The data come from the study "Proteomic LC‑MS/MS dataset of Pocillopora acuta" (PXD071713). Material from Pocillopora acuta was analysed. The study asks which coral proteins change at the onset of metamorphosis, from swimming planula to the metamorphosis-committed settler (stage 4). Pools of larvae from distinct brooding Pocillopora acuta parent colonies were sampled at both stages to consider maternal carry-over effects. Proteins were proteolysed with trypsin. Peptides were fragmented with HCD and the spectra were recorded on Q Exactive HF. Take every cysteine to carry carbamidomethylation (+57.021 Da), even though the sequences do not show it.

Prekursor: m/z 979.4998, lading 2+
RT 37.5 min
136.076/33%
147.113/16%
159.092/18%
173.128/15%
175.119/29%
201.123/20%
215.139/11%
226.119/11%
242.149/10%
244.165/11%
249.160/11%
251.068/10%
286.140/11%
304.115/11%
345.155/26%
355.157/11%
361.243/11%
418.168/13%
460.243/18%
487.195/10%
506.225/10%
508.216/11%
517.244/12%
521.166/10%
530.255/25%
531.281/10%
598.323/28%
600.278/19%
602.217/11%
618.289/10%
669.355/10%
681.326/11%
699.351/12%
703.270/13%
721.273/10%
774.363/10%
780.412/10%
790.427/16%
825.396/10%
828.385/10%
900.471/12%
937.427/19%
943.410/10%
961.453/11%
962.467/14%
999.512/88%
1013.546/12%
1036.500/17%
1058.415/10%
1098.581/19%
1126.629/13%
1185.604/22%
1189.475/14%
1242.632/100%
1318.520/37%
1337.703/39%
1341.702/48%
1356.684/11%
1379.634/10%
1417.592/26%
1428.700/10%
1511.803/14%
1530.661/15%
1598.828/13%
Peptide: TGWYLPELAHPYHVFK (90%)
Molecular formula: C97H132N22O22
Error: -1.8 ppm
Matched intensity: 17%
Cleavages seen: 7 of 15
Protein: DJ-1/PfpI domain-containing protein (PMEA_00004279, A0AAU9WCP5)
Neutral mass: 1956.985 Da
Residues whose order the peaks leave open: T1-G2, P6-H10, P11-Y12, H13-F15
Fragment assignments: [(1337.70, "y11"), (136.08, "imm Y"), (345.16, "b3"), (159.09, "imm W"), (790.43, "y6"), (147.11, "y1"), (900.47, "y14^2"), (508.22, "b4"), (1428.70, "b12"), (669.36, "y11^2")]
Apparently also in the isolation window: GLSTALVEMDDFSSGTSSR, 2+, precursor 980.45. Ions: y1 175.12, y8 828.39, y9 943.41, y11 1189.48, y12 1318.52, y13 1417.59